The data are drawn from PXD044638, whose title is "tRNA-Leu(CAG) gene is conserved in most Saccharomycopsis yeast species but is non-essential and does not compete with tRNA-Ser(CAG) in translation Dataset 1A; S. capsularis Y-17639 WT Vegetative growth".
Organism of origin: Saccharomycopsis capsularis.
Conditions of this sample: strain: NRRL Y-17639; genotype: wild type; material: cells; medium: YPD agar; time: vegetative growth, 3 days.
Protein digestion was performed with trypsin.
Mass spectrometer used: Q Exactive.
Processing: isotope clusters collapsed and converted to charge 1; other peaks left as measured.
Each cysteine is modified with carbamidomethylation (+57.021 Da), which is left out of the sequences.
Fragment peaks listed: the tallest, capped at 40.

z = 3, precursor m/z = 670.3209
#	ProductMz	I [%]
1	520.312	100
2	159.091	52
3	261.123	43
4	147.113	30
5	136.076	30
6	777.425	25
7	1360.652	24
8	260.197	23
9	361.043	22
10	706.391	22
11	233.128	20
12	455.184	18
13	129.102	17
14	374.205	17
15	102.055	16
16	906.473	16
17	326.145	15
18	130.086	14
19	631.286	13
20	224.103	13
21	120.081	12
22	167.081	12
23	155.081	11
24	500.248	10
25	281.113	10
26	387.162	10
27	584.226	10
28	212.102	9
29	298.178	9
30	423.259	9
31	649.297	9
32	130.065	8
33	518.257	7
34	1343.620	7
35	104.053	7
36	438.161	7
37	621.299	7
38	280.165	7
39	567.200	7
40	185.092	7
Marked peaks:
imm. E: 102.055
imm. M: 104.053
y1-18: 129.102
y1-17: 130.086
imm. Y: 136.076
y1: 147.113
int(GP): 155.081
imm. W: 159.091
int(PS-18): 167.081
int(PS): 185.092
int(PGG): 212.102
int(PY-28): 233.128
y2: 260.197
int(PY): 261.123
int(PSL-18): 280.165
int(PSL): 298.178
int(PGGN): 326.145
int(PYI): 374.205
b4-18: 387.162
y3: 423.259
int(PGGNE): 455.184
b5-18: 500.248
b5: 518.257
y4: 520.312
int(PGGNEE): 584.226
b6-18: 631.286
b6: 649.297
y5: 706.391
y6: 777.425
y7: 906.473
y12-17: 1343.620
y12: 1360.652
Matches:
  YGPSLMPGGNEEAWPYIK, 0.98
Intensity explained: 88%
Source protein: 6-phosphogluconate dehydrogenase, decarboxylating (DASC09_037920, A0AAV5QPG0)
Position in protein: 139-156